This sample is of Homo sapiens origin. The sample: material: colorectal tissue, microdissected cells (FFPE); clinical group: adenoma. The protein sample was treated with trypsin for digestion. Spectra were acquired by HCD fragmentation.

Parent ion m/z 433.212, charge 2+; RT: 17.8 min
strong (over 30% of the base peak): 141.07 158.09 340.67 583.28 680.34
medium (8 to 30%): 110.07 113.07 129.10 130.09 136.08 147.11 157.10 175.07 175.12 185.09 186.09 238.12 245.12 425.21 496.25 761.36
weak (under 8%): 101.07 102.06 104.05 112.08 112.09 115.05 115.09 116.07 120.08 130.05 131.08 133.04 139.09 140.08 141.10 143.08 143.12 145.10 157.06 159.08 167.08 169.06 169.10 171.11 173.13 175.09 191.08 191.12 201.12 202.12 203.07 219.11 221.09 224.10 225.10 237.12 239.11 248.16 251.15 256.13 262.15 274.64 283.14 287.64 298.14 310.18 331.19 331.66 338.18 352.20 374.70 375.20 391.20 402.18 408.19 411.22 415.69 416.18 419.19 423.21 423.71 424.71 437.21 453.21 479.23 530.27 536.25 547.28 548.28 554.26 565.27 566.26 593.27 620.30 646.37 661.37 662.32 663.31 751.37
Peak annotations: 112.09 R-NH3 immonium; 131.08 int. SA-CO; 136.08 Y immonium; 141.07 int. SA-H2O; 141.10 int. AP-CO; 157.10 int. PS-CO; 158.09 a2; 159.08 int. SA; 167.08 int. PS-H2O; 169.06 b2-NH3; 169.10 int. AP; 175.12 y1; 185.09 int. PS; 186.09 b2; 238.12 int. APS-H2O; 245.12 y2-NH3; 256.13 int. APS; 262.15 y2; 283.14 b3; 331.66 y6-H2O^2+; 340.67 y6^2+; 408.19 y3-NH3; 419.19 int. PSAY; 425.21 y3; 479.23 y4-NH3; 496.25 y4; 565.27 y5-H2O; 583.28 y5; 663.31 y6-NH3; 680.34 y6; 751.37 y7
Shortlist:
* NAPSAYSR (very strong)
PTMs: none | Elemental formula: C36H56N12O13 | Calculated mass: 864.4090 Da | Share of listed intensity explained: 69% | Bonds covered: 7 of 7 | Source protein: Engulfment and cell motility protein 3 (ELMO3, Q96BJ8) | Organism: Homo sapiens | Precursor neutral mass: 864.409 Da